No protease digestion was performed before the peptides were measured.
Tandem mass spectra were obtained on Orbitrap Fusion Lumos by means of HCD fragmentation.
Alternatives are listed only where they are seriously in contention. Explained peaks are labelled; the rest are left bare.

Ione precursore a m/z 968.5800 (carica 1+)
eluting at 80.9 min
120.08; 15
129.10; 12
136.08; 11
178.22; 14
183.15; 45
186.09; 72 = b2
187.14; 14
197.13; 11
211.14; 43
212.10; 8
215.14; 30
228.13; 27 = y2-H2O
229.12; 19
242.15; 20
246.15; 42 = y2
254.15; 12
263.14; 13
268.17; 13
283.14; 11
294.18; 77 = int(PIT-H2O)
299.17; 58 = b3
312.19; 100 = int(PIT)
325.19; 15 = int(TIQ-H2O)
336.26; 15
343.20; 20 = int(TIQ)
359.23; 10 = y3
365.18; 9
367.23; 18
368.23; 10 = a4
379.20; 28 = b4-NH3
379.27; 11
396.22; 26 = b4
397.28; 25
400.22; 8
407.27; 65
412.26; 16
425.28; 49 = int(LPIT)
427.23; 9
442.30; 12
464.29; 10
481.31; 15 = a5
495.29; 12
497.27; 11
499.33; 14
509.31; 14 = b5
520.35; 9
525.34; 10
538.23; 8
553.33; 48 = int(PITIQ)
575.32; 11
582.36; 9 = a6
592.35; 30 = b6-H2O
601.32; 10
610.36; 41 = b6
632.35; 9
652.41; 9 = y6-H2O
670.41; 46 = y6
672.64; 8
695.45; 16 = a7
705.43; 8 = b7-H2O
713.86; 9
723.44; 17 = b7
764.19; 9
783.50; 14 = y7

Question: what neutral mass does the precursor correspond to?
The neutral mass is 967.573 Da, from (m/z − 1.00728) × 1.

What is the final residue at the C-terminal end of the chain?
V, valine.

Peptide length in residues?
9 residues in total.

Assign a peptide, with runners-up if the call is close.
GQLPITIQV
Confidence: near certain, 99%

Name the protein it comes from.
Plexin-D1 (PLXND1, Q9Y4D7), residues 1245 to 1253.